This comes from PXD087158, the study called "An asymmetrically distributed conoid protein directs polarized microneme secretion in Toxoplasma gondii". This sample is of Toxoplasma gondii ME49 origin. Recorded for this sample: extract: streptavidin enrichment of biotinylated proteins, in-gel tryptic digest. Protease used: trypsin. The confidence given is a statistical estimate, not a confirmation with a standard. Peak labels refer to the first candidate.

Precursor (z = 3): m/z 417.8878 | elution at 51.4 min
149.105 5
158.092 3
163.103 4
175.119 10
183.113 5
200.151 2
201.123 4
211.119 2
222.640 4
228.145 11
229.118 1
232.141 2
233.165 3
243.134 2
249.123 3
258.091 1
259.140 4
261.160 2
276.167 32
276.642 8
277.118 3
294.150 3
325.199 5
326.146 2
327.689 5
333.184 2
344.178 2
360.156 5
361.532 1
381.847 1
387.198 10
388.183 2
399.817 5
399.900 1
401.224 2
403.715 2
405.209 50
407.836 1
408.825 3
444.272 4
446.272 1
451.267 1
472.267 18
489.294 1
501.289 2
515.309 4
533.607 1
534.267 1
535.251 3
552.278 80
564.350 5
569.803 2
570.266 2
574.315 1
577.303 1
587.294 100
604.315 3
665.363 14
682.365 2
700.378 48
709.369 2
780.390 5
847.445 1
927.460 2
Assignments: 175.119: y1 +R; 276.167: y2 +T; 405.209: y3 +E; 552.278: y4 +F; 276.642: y4^2+; 665.363: y5 +L; 333.184: y5^2+; 780.390: y6 +D; 927.460: y7 +F; 228.145: b2 +RA; 325.199: b3 +P; 163.103: b3^2+; 472.267: b4 +F; 587.294: b5 +D; 294.150: b5^2+; 700.378: b6 +L; 847.445: b7 +F; 158.092: y1-17; 259.140: y2-17; 387.198: y3-18; 388.183: y3-17; 534.267: y4-18; 535.251: y4-17; 211.119: b2-17; 570.266: b5-17; 682.365: b6-18; 200.151: a2; 444.272: a4; 201.123: internal-DL-28; 229.118: internal-DL; 233.165: internal-LF-28; 249.123: internal-FE-28; 261.160: internal-LF; 277.118: internal-FE; 360.156: internal-PFD
Sequence: RAPFDLFETR
ID confidence: confident, 99%
Other contenders: nothing close
Modified residues: none | Calculated monoisotopic mass: 1250.6408 Da | Precursor error: +0.6 ppm | Backbone bonds with an ion: 8 of 9 | Stretches of unproven order: R1-A2